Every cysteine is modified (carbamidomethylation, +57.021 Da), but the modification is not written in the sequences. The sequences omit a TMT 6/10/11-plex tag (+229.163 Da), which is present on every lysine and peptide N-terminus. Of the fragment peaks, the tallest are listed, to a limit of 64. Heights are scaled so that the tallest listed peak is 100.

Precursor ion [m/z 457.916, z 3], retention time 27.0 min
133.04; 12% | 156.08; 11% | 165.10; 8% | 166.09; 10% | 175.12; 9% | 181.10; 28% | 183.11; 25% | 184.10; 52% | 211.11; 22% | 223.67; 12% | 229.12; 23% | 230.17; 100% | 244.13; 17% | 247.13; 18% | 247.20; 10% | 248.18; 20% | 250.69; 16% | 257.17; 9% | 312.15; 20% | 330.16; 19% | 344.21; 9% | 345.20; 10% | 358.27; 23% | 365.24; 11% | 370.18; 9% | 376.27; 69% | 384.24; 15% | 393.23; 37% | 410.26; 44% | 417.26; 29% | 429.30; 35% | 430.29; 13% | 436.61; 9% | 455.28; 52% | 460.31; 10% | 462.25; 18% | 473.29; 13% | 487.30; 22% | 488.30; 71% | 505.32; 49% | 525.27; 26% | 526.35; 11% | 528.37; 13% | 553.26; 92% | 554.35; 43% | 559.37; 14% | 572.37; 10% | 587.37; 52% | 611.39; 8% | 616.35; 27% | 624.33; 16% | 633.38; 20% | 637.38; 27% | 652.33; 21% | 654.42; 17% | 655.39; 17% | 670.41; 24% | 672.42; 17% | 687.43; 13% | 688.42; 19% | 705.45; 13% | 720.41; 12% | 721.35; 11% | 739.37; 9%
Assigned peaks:
376.27: y1
505.32: y2
633.38: y3
720.41: y4
393.23: b1
553.26: b2
652.33: b3
739.37: b4
487.30: y2-H2O
616.35: y3-NH3
721.35: b4-H2O
365.24: a1
525.27: a2
624.33: a3
133.04: imm. C(cam)
230.17: intact tag
Proposed peptide: YCVSQEK
How sure: 0.99
Formula: C54[13C]8H100N12[15N]2O18S
Intensity explained: 35%
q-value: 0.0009
From protein: E3 ubiquitin-protein ligase UBR2 (UBR2, Q8IWV8)
Taxon: Homo sapiens

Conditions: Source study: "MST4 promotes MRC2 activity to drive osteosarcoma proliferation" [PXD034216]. This one is from Homo sapiens. Conditions of this sample: strain: SaOS-2; material: osteosarcoma cells; tmt mix: MST4 overexpression and empty vector control, three replicates each. Protein digestion was performed with trypsin. Instrument: Orbitrap Fusion; fragmentation: HCD.